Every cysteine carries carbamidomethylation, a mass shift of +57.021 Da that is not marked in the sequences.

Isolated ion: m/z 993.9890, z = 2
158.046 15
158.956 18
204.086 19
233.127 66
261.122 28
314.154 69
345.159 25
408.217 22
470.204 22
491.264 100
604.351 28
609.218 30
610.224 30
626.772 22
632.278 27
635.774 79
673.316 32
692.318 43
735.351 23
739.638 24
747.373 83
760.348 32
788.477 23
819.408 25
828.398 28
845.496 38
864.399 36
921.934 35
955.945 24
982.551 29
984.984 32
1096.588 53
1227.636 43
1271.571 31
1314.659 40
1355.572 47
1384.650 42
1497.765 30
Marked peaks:
491.264,y4
604.351,y5
788.477,y7
845.496,y8
982.551,y9
1096.588,y11
1227.636,y12
1314.659,y13
828.398,y16(2+)
673.316,b6
760.348,b7
635.774,b13(2+)
692.318,b14(2+)
864.399,b17(2+)
819.408,y16-H2O(2+)
314.154,b3-H2O
626.772,b13-H2O(2+)
984.984,precursor-H2O(2+)
345.159,internal-ICA
Sequences that fit:
1. MSIFGHSMGGHGALICALK, 0.99
Formula: C86H139N25O23S3; Calculated monoisotopic mass: 1985.9638 Da; Precursor error: -0.2 ppm; Backbone bonds with an ion: 11 of 18; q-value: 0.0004; Measured neutral mass: 1985.963 Da

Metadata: The sample material stems from Homo sapiens. Sample conditions: material: retinal pigment epithelium, organelle-enriched fraction; clinical group: no AMD (Minnesota Grading System stage 1). Enzyme: trypsin. Instrument for these spectra: Orbitrap Fusion Lumos.